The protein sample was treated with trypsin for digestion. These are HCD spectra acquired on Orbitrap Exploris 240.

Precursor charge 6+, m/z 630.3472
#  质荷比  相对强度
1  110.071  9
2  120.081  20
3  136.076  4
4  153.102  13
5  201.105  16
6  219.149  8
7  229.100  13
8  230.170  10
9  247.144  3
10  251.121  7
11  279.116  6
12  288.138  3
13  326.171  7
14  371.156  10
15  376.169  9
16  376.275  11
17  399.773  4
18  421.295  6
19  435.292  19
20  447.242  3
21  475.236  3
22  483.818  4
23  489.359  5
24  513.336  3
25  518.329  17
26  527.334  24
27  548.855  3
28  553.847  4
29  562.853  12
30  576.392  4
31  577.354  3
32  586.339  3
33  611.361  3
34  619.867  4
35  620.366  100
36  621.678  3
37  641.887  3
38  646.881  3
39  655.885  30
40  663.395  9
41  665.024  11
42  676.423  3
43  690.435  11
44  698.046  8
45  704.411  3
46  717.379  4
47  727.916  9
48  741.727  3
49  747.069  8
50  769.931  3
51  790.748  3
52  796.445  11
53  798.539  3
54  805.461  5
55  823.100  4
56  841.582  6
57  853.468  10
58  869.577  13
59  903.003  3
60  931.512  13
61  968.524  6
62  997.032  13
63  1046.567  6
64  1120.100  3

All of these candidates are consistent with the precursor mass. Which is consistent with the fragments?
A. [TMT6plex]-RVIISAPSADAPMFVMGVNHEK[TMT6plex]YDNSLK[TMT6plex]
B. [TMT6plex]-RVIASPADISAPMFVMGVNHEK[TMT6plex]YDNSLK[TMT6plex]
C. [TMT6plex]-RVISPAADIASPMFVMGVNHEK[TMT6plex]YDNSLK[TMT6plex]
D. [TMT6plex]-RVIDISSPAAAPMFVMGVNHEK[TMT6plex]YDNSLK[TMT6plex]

[TMT6plex]-RVIISAPSADAPMFVMGVNHEK[TMT6plex]YDNSLK[TMT6plex], listed as A. Matched b and y ion counts: 31 for A, 24 for B, 23 for C and 24 for D.

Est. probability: 99%
Ion assignments: 376.275 -> y1, 489.359 -> y2, 576.392 -> y3, 690.435 -> y4, 805.461 -> y5, 968.524 -> y6, 663.395 -> y7^2+, 727.916 -> y8^2+, 796.445 -> y9^2+, 853.468 -> y10^2+, 903.003 -> y11^2+, 931.512 -> y12^2+, 997.032 -> y13^2+, 665.024 -> y13^3+, 1046.567 -> y14^2+, 698.046 -> y14^3+, 1120.100 -> y15^2+, 747.069 -> y15^3+, 790.748 -> y16^3+, 823.100 -> y17^3+, 798.539 -> b5, 399.773 -> b5^2+, 869.577 -> b6, 435.292 -> b6^2+, 483.818 -> b7^2+, 527.334 -> b8^2+, 562.853 -> b9^2+, 620.366 -> b10^2+, 655.885 -> b11^2+, 704.411 -> b12^2+, 769.931 -> b13^2+, 518.329 -> b8-H2O^2+, 553.847 -> b9-H2O^2+, 611.361 -> b10-H2O^2+, 646.881 -> b11-H2O^2+, 841.582 -> a6, 201.105 -> internal PM-CO, 219.149 -> internal FV-CO, 229.100 -> internal PM, 247.144 -> internal FV, 251.121 -> internal MF-CO, 279.116 -> internal MF, 288.138 -> internal VMG, 371.156 -> internal PSAD, 376.169 -> internal PMF, 475.236 -> internal PMFV, 110.071 -> immonium H, 120.081 -> immonium F, 136.076 -> immonium Y, 230.170 -> cleaved tag